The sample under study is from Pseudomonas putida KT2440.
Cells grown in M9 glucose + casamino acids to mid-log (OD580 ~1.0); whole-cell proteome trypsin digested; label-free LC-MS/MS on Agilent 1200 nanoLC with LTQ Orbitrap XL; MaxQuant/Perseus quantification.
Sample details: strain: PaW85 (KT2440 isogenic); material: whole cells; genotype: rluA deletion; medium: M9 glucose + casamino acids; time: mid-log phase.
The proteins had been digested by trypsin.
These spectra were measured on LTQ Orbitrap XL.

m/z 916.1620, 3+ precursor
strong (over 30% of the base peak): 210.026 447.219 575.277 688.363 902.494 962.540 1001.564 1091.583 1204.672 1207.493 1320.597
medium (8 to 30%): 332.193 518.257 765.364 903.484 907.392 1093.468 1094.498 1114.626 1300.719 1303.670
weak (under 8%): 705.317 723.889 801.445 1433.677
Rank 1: IQALHSVNVEINQGEIVTLIGAN[Deamidated]GAGK
Match confidence: 98%
Other contenders: none
Mods: deamidation on N23 | Mass error: -0.7 ppm | Explained intensity: 64% | Source protein: High-affinity branched-chain amino acid transport ATP-binding protein (livF-I, Q88NR8) | Species: Pseudomonas putida | Observed mass: 2745.464 Da | Order not shown by the fragments: I1-V9, N12-Q13, G14-I16, G24-K27
Identified fragments:
332.193 y4
447.219 y5 +N[Deamidated]
518.257 y6 +A
575.277 y7 +G
688.363 y8 +I
801.445 y9 +L
902.494 y10 +T
1001.564 y11 +V
1300.719 y14 +GEI
962.540 b9
1091.583 b10 +E
1204.672 b11 +I
723.889 b13^2 +NQ